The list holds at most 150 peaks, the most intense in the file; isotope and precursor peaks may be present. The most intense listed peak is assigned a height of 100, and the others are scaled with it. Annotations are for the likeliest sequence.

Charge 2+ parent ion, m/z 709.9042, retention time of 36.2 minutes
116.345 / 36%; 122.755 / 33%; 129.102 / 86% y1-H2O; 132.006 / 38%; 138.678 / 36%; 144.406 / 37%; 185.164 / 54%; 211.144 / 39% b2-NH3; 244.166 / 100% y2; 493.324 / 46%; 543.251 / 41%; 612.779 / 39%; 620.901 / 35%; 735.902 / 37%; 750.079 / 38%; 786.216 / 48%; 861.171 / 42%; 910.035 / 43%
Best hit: KVDSILEGHPVPK
Confidence: about even
Alternative assignments: -
Precursor neutral mass: 1417.794 Da

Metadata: Sample organism: Sparus aurata. Protein cleavage by trypsin. Source instrument: Q Exactive.